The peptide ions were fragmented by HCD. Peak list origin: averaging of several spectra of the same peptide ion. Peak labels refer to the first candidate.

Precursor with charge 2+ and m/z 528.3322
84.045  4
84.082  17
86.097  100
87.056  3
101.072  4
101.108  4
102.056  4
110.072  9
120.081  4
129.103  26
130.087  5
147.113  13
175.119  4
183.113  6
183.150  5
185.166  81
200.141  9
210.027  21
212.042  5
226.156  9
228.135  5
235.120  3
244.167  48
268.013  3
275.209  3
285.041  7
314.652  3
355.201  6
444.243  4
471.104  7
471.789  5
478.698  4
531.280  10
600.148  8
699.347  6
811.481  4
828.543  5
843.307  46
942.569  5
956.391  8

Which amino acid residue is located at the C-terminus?
K, lysine.

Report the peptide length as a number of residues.
The peptide is 9 residues long.

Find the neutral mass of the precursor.
Evaluating 2 × (m/z − 1.00728) gives 1054.650 Da.

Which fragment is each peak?
147.11 is y1 +K; 275.21 is y2 +K; 828.54 is y7; 942.57 is y8 +N; 471.79 is y8 2+; 228.14 is b2 +IN; 129.10 is y1-H2O; 130.09 is y1-NH3; 200.14 is a2; 84.08 is K-NH3 immonium; 86.10 is L/I immonium; 87.06 is N immonium; 101.11 is K immonium

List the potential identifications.
INNNIVLKK
Match confidence: 99%

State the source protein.
Uncharacterized protein YehS (yehS, P33355), residues 84 to 92.

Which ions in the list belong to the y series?
y1, y2, y7 and y8.

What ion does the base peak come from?
The peak at m/z 86.097 is the ion L/I immonium, which here means the immonium ion of leucine or isoleucine.

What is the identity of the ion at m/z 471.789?
Peak at m/z 471.789, assigned y8 2+: the last 8 residues (NNNIVLKK), charge 2+.